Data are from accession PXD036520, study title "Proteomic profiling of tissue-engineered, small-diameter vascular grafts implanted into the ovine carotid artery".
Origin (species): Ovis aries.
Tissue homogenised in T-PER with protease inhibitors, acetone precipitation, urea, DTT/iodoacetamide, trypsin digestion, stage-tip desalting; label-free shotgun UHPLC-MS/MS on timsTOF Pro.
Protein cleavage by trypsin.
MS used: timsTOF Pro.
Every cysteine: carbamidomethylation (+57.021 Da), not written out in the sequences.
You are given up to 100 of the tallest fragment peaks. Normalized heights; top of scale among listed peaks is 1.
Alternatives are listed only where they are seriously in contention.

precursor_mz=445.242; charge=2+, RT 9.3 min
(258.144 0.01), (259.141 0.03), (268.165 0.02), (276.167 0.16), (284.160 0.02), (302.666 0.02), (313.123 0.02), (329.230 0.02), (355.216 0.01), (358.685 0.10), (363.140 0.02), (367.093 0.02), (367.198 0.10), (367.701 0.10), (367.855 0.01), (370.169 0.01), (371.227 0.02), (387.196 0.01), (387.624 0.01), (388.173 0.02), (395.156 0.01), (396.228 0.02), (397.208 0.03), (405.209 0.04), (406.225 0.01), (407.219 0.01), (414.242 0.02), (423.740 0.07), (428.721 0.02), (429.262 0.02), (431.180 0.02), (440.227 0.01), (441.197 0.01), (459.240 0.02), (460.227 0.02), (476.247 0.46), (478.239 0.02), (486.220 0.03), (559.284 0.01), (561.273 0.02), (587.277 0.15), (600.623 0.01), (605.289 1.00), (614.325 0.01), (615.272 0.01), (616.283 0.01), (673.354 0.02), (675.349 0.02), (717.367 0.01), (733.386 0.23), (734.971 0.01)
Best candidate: [Carbamyl]-LKEAETR
Estimated confidence: very likely, 90%
Other possibilities: none
Modified residues: carbamylation on the N-terminus
Elemental formula: C36H64N12O14
Share of listed intensity explained: 78%
Measured neutral mass: 888.469 Da
Order not fixed by the main ion series: T6-R7
Matched peaks: y2+ at 276.167, y3+ at 405.209, y4+ at 476.247, y5+ at 605.289, y6+ at 733.386, y6++ at 367.198, b3+ at 414.242, b5+ at 614.325, y2-NH3+ at 259.141, y3-H2O+ at 387.196, y5-H2O+ at 587.277, y6-NH3++ at 358.685, b2-NH3+ at 268.165, b3-H2O+ at 396.228, b3-NH3+ at 397.208, int. KE at 258.144, int. EAET at 431.180